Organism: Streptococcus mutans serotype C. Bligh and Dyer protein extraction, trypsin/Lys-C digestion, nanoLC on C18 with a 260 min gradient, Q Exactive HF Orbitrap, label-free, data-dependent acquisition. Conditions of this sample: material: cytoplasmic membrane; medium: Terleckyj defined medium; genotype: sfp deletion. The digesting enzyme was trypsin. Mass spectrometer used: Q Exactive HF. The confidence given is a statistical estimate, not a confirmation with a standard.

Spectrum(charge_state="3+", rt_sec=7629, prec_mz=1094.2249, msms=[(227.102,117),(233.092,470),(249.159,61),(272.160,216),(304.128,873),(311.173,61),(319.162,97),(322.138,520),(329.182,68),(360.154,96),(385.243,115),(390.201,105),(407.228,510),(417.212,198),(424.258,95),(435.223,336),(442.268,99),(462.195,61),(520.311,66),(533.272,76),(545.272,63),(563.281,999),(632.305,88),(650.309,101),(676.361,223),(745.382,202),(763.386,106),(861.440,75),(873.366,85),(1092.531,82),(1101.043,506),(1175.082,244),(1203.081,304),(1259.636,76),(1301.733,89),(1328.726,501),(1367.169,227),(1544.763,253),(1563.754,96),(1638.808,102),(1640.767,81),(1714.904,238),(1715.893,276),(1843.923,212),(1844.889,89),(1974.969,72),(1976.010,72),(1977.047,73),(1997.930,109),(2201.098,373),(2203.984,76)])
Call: YSAILGSAIGFPEMEGLTDTRPLANLPFDGK
Confidence: 90%
Monoisotopic mass: 3279.6486 Da
Mass error: +1.3 ppm
Intensity explained: 79%
Bond coverage: 14 of 30
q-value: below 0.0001
Protein match: Glucose-1-phosphate adenylyltransferase subunit GlgD (glgD, A0AAX1K3I5)
Residues: 6-36
Protein's organism: Streptococcus mutans
Residues the ladder does not order: Y1-A3, G6-A8, G10-F11, P12-E13, G16-D19, T20-L23, A24-N25, P27-F28, D29-K31
Marked peaks: [(319.162, "y(3)"), (563.281, "y(5)"), (676.361, "y(6)"), (861.440, "y(8)"), (1328.726, "y(12)"), (1714.904, "y(16)"), (1843.923, "y(17)"), (1974.969, "y(18)"), (2201.098, "y(20)"), (1101.043, "y(20)^2"), (1203.081, "y(22)^2"), (1259.636, "y(23)^2"), (1367.169, "y(26)^2"), (322.138, "b(3)"), (435.223, "b(4)"), (763.386, "b(8)"), (545.272, "y(5)-H2O"), (1092.531, "y(20)-NH3^2"), (233.092, "b(2)-H2O"), (304.128, "b(3)-H2O"), (417.212, "b(4)-H2O"), (745.382, "b(8)-H2O"), (407.228, "a(4)"), (227.102, "internal PE"), (272.160, "internal SAI"), (329.182, "internal LGSA"), (360.154, "internal PFD"), (385.243, "internal SAIL"), (1715.893, "y(16) M+1")]